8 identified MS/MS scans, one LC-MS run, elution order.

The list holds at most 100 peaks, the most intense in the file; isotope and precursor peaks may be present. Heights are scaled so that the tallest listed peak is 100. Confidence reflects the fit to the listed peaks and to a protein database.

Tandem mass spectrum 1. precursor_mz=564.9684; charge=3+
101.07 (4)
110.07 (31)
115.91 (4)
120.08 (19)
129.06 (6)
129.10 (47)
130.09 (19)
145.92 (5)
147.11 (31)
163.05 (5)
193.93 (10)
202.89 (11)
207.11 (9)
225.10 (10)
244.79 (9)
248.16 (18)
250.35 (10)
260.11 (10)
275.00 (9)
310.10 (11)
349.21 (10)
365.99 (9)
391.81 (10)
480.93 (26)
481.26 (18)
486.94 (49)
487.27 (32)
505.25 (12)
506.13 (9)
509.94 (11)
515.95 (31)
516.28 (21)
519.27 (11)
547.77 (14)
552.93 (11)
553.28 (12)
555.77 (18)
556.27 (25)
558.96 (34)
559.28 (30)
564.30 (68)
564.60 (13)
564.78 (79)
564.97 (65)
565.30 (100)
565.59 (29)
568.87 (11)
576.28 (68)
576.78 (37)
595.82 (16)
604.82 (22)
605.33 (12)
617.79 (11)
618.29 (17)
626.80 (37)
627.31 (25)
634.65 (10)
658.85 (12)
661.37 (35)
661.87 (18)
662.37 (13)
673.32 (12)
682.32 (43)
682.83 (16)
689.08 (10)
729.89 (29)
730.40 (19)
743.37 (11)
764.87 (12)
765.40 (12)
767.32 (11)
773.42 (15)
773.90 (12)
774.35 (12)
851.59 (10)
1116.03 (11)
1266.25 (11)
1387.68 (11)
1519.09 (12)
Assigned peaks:
147.11	y_1
248.16	y_2
349.21	y_3
604.82	y_10 2+
661.37	y_11 2+
729.89	y_12 2+
773.42	y_13 2+
515.95	y_13 3+
547.77	b_9 2+
773.90	b_13 2+
129.10	y_1-H2O
130.09	y_1-NH3
595.82	y_10-H2O 2+
764.87	b_13-H2O 2+
765.40	b_13-NH3 2+
207.11	a_2
558.96	parent-H2O 3+
559.28	parent-NH3 3+
101.07	immonium Q
110.07	immonium H
120.08	immonium F
516.28	y_13 3+ 13C
605.33	y_10 2+ 13C
661.87	y_11 2+ 13C
662.37	y_11 2+ 13C2
Top hit: FSHLTRHQSIHTTK (99%)
Chemical formula: C74H117N25O21; Precursor mass error: -1.3 ppm; Backbone bonds with an ion: 8 of 13; Order not fixed by the main ion series: T5-S9, I10-H11

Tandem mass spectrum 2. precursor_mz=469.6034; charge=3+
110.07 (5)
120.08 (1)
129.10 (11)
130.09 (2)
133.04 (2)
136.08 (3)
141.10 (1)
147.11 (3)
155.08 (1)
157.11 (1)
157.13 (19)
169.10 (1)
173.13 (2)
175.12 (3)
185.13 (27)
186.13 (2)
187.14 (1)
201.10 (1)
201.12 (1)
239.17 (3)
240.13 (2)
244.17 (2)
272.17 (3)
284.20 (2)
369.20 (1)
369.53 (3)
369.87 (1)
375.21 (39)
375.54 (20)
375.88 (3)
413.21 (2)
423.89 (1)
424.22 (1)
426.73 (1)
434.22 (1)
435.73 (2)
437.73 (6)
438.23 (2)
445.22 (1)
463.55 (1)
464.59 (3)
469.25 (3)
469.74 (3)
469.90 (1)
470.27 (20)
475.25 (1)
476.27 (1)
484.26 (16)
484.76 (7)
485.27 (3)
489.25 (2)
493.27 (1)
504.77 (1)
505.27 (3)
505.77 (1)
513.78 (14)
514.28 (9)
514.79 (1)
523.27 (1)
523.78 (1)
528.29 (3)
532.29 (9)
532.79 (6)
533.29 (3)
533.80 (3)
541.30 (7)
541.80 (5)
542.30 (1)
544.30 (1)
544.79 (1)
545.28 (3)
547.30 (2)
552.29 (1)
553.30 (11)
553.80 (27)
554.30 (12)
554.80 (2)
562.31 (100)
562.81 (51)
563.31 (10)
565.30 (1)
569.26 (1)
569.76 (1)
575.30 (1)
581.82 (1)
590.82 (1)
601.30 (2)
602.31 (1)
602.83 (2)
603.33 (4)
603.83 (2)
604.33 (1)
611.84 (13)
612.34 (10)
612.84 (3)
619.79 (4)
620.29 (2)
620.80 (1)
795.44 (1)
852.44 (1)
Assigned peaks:
175.12	y_1
272.17	y_2
485.27	y_9 2+
513.78	y_10 2+
562.31	y_11 2+
375.21	y_11 3+
611.84	y_12 2+
185.13	b_2
284.20	b_3
157.11	y_1-H2O
476.27	y_9-H2O 2+
504.77	y_10-H2O 2+
505.27	y_10-NH3 2+
553.30	y_11-H2O 2+
553.80	y_11-NH3 2+
602.83	y_12-H2O 2+
157.13	a_2
155.08	int PG
552.29	int PGGSPR
186.13	b_2 13C
375.54	y_11 3+ 13C
375.88	y_11 3+ 13C2
505.77	y_10-NH3 2+ 13C
514.28	y_10 2+ 13C
514.79	y_10 2+ 13C2
554.30	y_11-NH3 2+ 13C
554.80	y_11-NH3 2+ 13C2
562.81	y_11 2+ 13C
563.31	y_11 2+ 13C2
612.34	y_12 2+ 13C
612.84	y_12 2+ 13C2
Top hit: ALVPGGSPRGSRPR (90%)
Chemical formula: C59H103N23O17; Precursor mass error: -1.3 ppm; Backbone bonds with an ion: 6 of 13; Order not fixed by the main ion series: A1-L2, G6-R12

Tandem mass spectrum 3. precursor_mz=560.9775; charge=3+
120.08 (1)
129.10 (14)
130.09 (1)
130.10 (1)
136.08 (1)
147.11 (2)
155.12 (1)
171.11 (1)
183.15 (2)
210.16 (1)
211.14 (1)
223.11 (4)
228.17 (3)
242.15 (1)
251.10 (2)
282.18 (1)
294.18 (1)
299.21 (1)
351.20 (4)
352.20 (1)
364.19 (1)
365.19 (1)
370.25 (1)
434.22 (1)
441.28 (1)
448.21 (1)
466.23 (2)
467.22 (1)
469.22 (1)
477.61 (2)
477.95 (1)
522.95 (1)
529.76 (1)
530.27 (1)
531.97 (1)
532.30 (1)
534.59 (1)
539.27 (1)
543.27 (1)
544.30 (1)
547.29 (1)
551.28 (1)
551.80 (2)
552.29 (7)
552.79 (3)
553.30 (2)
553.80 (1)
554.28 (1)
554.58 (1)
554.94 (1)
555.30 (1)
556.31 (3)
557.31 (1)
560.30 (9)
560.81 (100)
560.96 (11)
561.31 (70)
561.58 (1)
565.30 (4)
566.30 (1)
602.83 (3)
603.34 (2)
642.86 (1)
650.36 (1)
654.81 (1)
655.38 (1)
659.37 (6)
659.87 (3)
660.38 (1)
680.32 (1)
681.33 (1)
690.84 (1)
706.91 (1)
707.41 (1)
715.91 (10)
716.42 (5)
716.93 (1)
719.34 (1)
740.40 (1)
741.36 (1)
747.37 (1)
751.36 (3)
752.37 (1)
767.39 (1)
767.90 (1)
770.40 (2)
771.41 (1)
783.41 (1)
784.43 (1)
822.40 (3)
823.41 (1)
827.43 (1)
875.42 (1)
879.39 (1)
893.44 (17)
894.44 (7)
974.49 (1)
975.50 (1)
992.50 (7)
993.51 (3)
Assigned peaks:
147.11	y_1
434.22	y_4
602.83	y_10 2+
659.37	y_11 2+
715.91	y_12 2+
477.61	y_12 3+
531.97	y_13 3+
251.10	b_2
364.19	b_3
767.90	b_13 2+
129.10	y_1-H2O
130.09	y_1-NH3
544.30	y_9-H2O 2+
650.36	y_11-H2O 2+
706.91	y_12-H2O 2+
223.11	a_2
555.30	parent-NH3 3+
136.08	immonium Y
130.10	y_1-H2O 13C
365.19	b_3 13C
477.95	y_12 3+ 13C
603.34	y_10 2+ 13C
659.87	y_11 2+ 13C
660.38	y_11 2+ 13C2
707.41	y_12-H2O 2+ 13C
716.42	y_12 2+ 13C
Top hit: SYLIVHQRIHTGEK (99%)
Chemical formula: C75H121N23O21; Precursor mass error: -0.0 ppm; Backbone bonds with an ion: 6 of 13; Order not fixed by the main ion series: V5-H10, T11-E13

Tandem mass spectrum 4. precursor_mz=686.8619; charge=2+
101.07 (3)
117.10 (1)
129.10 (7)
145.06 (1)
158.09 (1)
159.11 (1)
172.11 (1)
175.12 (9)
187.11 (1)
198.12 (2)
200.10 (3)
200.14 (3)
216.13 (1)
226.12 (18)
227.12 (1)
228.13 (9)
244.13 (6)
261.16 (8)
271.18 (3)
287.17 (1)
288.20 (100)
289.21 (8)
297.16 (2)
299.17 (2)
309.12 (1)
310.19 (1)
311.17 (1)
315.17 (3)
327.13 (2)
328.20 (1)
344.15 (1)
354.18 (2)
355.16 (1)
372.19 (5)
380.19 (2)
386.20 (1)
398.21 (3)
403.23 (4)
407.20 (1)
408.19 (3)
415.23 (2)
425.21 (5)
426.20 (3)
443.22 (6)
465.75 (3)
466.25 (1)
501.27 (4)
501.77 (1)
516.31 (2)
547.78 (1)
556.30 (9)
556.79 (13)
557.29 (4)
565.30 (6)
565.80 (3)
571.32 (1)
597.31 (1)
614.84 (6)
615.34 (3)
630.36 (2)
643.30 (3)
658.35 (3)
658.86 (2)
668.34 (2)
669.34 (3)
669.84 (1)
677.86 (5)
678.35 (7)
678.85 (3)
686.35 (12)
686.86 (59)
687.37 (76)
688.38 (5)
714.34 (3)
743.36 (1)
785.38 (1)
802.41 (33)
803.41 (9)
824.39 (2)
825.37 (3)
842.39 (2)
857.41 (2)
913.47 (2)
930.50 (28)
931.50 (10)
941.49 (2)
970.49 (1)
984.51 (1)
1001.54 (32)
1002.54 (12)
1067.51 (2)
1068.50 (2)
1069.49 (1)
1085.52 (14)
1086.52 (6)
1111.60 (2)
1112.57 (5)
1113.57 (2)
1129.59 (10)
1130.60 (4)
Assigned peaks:
175.12	y_1
288.20	y_2
403.23	y_3
516.31	y_4
630.36	y_5
802.41	y_7
930.50	y_8
465.75	y_8 2+
1001.54	y_9
501.27	y_9 2+
1129.59	y_10
565.30	y_10 2+
614.84	y_11 2+
658.35	y_12 2+
145.06	b_2
244.13	b_3
372.19	b_4
443.22	b_5
571.32	b_6
743.36	b_8
857.41	b_9
970.49	b_10
1085.52	b_11
158.09	y_1-NH3
271.18	y_2-NH3
386.20	y_3-NH3
785.38	y_7-NH3
913.47	y_8-NH3
984.51	y_9-NH3
1112.57	y_10-NH3
556.30	y_10-H2O 2+
556.79	y_10-NH3 2+
226.12	b_3-H2O
354.18	b_4-H2O
355.16	b_4-NH3
425.21	b_5-H2O
426.20	b_5-NH3
668.34	b_7-H2O
1067.51	b_11-H2O
1068.50	b_11-NH3
216.13	a_3
677.86	parent-H2O 2+
678.35	parent-NH3 2+
686.86	parent 2+
159.11	int SV-CO
172.11	int QA-CO
187.11	int SV
200.10	int QA
200.14	int AK
228.13	int VQ
297.16	int SVQ-H2O
299.17	int VQA
315.17	int SVQ
328.20	int QAK
101.07	immonium Q
227.12	b_3-H2O 13C
289.21	y_2 13C
466.25	y_8 2+ 13C
501.77	y_9 2+ 13C
557.29	y_10-NH3 2+ 13C
565.80	y_10 2+ 13C
615.34	y_11 2+ 13C
658.86	y_12 2+ 13C
678.85	parent-NH3 2+ 13C
687.37	parent 2+ 13C
803.41	y_7 13C
931.50	y_8 13C
1002.54	y_9 13C
1086.52	b_11 13C
1113.57	y_10-NH3 13C
1130.60	y_10 13C
Top hit: GSVQAKDGNIDIR (99%)
Chemical formula: C56H97N19O21; Precursor mass error: -1.0 ppm; Backbone bonds with an ion: 11 of 12; Order not fixed by the main ion series: D7-G8

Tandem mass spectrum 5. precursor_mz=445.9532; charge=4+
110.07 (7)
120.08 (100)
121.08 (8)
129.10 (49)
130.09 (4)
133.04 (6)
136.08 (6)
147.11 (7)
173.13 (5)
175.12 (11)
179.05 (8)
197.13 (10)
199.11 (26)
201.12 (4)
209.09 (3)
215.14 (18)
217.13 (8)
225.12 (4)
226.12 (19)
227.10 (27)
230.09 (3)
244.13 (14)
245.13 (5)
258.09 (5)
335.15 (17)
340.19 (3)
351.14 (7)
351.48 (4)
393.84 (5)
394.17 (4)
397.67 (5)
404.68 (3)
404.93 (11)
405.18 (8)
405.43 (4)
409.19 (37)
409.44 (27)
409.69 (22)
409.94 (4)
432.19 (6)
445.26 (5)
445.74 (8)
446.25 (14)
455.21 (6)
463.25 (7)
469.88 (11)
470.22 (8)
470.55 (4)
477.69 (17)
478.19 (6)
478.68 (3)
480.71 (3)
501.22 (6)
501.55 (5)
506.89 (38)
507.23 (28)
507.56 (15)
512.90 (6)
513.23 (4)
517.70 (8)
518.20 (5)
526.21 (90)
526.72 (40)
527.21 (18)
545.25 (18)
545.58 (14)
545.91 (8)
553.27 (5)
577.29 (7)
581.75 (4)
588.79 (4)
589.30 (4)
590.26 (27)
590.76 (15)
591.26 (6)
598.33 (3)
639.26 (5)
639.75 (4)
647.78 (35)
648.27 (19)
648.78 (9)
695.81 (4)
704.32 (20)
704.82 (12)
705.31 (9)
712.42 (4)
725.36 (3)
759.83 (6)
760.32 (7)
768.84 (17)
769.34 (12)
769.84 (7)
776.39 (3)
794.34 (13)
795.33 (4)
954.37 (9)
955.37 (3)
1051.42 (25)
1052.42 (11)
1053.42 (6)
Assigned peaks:
175.12	y_1
335.15	y_2
463.25	y_3
577.29	y_4
794.34	y_6
397.67	y_6 2+
954.37	y_7
477.69	y_7 2+
1051.42	y_8
526.21	y_8 2+
351.14	y_8 3+
590.26	y_9 2+
393.84	y_9 3+
647.78	y_10 2+
432.19	y_10 3+
704.32	y_11 2+
469.88	y_11 3+
768.84	y_12 2+
512.90	y_12 3+
545.25	y_13 3+
409.19	y_13 4+
245.13	b_2
517.70	y_8-NH3 2+
581.75	y_9-NH3 2+
639.26	y_10-NH3 2+
695.81	y_11-NH3 2+
759.83	y_12-H2O 2+
760.32	y_12-NH3 2+
217.13	a_2
199.11	int PE-CO
209.09	int PE-H2O
227.10	int PE
230.09	int PC(+57.02)-CO
244.13	int DK
258.09	int PC(+57.02)
455.21	int PEID
120.08	immonium F
133.04	immonium C(cam)
121.08	immonium F 13C
351.48	y_8 3+ 13C
394.17	y_9 3+ 13C
409.44	y_13 4+ 13C
409.69	y_13 4+ 13C2
409.94	y_13 4+ 13C3
470.22	y_11 3+ 13C
470.55	y_11 3+ 13C2
478.19	y_7 2+ 13C
513.23	y_12 3+ 13C
518.20	y_8-NH3 2+ 13C
526.72	y_8 2+ 13C
527.21	y_8 2+ 13C2
545.58	y_13 3+ 13C
545.91	y_13 3+ 13C2
590.76	y_9 2+ 13C
591.26	y_9 2+ 13C2
648.27	y_10 2+ 13C
648.78	y_10 2+ 13C2
704.82	y_11 2+ 13C
769.34	y_12 2+ 13C
769.84	y_12 2+ 13C2
795.33	y_6 13C
955.37	y_7 13C
1052.42	y_8 13C
1053.42	y_8 13C2
Top hit: FPEIDKPC(+57.02)GC(+57.02)NKC(+57.02)R (99%)
Chemical formula: C73H117N23O23S3; Precursor mass error: -1.0 ppm; Backbone bonds with an ion: 12 of 13; Order not fixed by the main ion series: G9-C10

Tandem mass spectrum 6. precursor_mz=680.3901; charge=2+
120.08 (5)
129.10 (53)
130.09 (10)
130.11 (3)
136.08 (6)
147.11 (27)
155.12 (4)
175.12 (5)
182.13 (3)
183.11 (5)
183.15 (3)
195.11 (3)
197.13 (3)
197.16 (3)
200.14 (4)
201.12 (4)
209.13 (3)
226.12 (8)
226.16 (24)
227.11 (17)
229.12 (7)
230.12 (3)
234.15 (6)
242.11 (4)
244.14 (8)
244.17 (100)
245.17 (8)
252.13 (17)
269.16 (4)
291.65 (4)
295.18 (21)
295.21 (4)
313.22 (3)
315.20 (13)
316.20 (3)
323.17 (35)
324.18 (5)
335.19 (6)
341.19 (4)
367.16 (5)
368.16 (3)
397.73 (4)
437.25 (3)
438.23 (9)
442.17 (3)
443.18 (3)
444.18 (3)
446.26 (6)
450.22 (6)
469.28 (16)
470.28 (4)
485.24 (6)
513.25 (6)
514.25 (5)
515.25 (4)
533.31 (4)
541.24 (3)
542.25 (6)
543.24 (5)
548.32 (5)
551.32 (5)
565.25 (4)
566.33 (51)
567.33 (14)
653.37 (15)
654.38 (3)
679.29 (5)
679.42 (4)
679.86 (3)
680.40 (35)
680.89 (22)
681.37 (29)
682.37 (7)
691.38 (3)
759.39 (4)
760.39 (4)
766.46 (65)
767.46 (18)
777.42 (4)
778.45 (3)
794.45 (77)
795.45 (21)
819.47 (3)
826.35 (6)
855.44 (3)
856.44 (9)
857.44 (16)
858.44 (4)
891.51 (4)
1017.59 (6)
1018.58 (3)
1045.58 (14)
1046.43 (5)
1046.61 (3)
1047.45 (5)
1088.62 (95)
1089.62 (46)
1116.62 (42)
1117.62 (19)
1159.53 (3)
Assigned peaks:
147.11	y_1
244.17	y_2
315.20	y_3
469.28	y_5
566.33	y_6
244.14	b_2
485.24	b_5
341.19	b_7 2+
794.45	b_8
397.73	b_8 2+
891.51	b_9
446.26	b_9 2+
1045.58	b_11
1116.62	b_12
129.10	y_1-H2O
130.09	y_1-NH3
226.16	y_2-H2O
227.11	b_2-NH3
777.42	b_8-NH3
437.25	b_9-H2O 2+
766.46	a_8
1017.59	a_11
1088.62	a_12
680.40	parent 2+
195.11	int PP
197.13	int PV
226.12	int PGA
242.11	int PGS
252.13	int PPG
323.17	int PPGA
438.23	int PGSPV
551.32	int PGSPVL
130.11	y_1-H2O 13C
245.17	y_2 13C
316.20	y_3 13C
324.18	int PPGA 13C
470.28	y_5 13C
567.33	y_6 13C
767.46	a_8 13C
795.45	b_8 13C
1089.62	a_12 13C
1117.62	b_12 13C
Top hit: SRPGSPVLPPGAPK (99%)
Chemical formula: C61H102N18O17; Precursor mass error: -1.0 ppm; Backbone bonds with an ion: 8 of 13; Order not fixed by the main ion series: S1-R2, P3-S5, P6-V7, P10-G11

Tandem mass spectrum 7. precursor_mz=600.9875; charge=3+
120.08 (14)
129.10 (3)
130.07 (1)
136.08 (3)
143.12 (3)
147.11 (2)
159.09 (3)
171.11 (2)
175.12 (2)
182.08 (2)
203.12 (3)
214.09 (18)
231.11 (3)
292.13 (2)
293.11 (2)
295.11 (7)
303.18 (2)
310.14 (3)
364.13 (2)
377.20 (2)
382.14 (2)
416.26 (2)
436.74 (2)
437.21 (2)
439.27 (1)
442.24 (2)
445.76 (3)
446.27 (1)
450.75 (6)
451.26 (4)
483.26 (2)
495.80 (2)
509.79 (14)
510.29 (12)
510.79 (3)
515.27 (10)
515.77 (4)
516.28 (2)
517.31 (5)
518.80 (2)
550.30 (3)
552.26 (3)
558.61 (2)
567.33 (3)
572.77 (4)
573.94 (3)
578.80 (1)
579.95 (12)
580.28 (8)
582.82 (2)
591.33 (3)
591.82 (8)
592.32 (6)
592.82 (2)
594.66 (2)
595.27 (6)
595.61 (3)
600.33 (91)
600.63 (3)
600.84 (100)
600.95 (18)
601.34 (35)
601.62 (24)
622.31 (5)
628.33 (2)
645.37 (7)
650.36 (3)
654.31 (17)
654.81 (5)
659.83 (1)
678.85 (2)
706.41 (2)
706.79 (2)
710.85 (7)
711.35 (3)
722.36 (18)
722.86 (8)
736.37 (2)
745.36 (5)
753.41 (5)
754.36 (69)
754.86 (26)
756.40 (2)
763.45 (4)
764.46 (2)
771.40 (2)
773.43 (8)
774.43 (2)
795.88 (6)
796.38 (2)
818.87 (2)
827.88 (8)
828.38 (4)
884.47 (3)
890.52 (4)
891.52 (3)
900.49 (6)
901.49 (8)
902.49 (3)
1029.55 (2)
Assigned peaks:
175.12	y_1
303.18	y_2
416.26	y_3
517.31	y_4
645.37	y_5
773.43	y_6
901.49	y_7
439.27	b_4
567.33	b_5
753.41	b_6
377.20	b_6 2+
578.80	b_9 2+
628.33	y_5-NH3
756.40	y_6-NH3
884.47	y_7-NH3
442.24	y_7-H2O 2+
550.30	b_5-NH3
736.37	b_6-NH3
120.08	immonium F
159.09	immonium W
774.43	y_6 13C
902.49	y_7 13C
Top hit: NPKVQWFQQQTLQR (99%)
Chemical formula: C81H125N25O22; Precursor mass error: -1.3 ppm; Backbone bonds with an ion: 10 of 13; Order not fixed by the main ion series: N1-V4

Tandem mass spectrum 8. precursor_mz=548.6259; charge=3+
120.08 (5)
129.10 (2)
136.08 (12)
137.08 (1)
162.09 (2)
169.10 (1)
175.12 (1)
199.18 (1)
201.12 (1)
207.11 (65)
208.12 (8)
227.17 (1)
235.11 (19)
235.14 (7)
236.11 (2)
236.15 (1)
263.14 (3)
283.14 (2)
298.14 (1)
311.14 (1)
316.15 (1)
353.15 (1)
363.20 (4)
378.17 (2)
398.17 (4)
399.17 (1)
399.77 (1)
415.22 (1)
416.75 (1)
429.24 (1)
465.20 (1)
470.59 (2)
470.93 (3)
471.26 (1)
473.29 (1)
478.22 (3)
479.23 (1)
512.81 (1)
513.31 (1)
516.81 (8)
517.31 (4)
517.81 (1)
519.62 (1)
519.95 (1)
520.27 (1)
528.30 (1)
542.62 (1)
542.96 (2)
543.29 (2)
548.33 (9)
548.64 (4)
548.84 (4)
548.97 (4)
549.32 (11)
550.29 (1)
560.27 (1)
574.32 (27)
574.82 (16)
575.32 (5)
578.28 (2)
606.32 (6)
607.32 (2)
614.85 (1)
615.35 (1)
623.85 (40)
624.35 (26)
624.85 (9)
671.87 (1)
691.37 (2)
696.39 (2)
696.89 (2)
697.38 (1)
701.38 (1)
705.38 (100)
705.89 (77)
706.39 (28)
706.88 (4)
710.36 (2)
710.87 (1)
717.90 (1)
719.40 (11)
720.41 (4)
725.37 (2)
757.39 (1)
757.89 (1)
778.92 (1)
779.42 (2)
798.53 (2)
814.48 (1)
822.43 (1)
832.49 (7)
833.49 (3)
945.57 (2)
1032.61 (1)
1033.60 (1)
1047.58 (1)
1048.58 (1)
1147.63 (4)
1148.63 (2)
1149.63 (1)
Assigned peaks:
175.12	y_1
363.20	y_3
478.22	y_4
606.32	y_5
719.40	y_6
832.49	y_7
416.75	y_7 2+
945.57	y_8
473.29	y_8 2+
1032.61	y_9
516.81	y_9 2+
1147.63	y_10
574.32	y_10 2+
623.85	y_11 2+
705.38	y_12 2+
470.59	y_12 3+
778.92	y_13 2+
519.62	y_13 3+
235.11	b_2
398.17	b_3
814.48	y_7-H2O
614.85	y_11-H2O 2+
696.39	y_12-H2O 2+
207.11	a_2
542.62	parent-H2O 3+
822.43	parent 2+
199.18	int LI-CO
201.12	int SL
227.17	int LI
235.14	int YV-CO
263.14	int YV
283.14	int FY-CO
298.14	int DSL-H2O
311.14	int FY
316.15	int DSL
378.17	int YVD
415.22	int VDSL
429.24	int DSLI
465.20	int YVDS
120.08	immonium F
136.08	immonium Y
137.08	immonium Y 13C
208.12	a_2 13C
236.11	b_2 13C
236.15	int YV-CO 13C
399.17	b_3 13C
470.93	y_12 3+ 13C
471.26	y_12 3+ 13C2
479.23	y_4 13C
517.31	y_9 2+ 13C
517.81	y_9 2+ 13C2
519.95	y_13 3+ 13C
542.96	parent-H2O 3+ 13C
543.29	parent-H2O 3+ 13C2
574.82	y_10 2+ 13C
575.32	y_10 2+ 13C2
607.32	y_5 13C
615.35	y_11-H2O 2+ 13C
624.35	y_11 2+ 13C
624.85	y_11 2+ 13C2
696.89	y_12-H2O 2+ 13C
705.89	y_12 2+ 13C
706.39	y_12 2+ 13C2
706.88	y_12 2+ 13C3
720.41	y_6 13C
779.42	y_13 2+ 13C
833.49	y_7 13C
1148.63	y_10 13C
1149.63	y_10 13C2
Top hit: SFYVDSLIIKDTSR (99%)
Chemical formula: C74H118N18O24; Precursor mass error: -0.5 ppm; Backbone bonds with an ion: 12 of 13; Order not fixed by the main ion series: T12-S13

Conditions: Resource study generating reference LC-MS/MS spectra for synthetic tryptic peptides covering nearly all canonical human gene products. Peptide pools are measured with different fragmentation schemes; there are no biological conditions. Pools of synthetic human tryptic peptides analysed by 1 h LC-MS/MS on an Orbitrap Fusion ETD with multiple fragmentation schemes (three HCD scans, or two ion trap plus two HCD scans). Precursors were fragmented using HCD. Sample: chemically synthesised peptides.